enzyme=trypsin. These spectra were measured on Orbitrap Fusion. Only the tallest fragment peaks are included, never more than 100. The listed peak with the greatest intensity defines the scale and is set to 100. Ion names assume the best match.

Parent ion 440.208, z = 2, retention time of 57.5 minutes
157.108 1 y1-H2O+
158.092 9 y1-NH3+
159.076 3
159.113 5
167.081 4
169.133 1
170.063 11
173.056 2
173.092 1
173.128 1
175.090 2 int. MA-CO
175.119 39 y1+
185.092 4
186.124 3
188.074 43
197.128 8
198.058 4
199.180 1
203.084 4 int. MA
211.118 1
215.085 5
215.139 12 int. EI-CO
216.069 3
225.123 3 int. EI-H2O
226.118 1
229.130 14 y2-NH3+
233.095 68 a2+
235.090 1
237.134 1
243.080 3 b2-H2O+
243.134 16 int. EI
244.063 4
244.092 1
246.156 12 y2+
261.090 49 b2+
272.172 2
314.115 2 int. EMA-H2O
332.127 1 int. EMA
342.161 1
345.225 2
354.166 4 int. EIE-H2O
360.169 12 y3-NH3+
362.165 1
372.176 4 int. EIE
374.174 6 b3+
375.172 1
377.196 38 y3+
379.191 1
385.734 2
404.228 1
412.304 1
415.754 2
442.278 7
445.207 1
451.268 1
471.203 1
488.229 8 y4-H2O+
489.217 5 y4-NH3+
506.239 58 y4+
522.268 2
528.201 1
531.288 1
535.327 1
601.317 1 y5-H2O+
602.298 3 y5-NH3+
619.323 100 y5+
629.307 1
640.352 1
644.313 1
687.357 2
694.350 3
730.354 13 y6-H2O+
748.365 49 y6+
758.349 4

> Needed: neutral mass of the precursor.
That works out to 878.401 Da: (m/z − 1.00728) × 2.

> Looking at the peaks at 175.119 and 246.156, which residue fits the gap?
Difference 71.037, in line with alanine (A) (residue mass 71.037).

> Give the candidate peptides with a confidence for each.
  MEIEMAR (0.99)

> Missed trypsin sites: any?
Zero.

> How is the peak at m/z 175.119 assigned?
The peak at m/z 175.119 is y1+: the last residue (R), charge 1+.

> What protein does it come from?
Acyl-CoA dehydrogenase family protein (SPO0879, Q5LV23, Ruegeria pomeroyi), residues 313 to 319.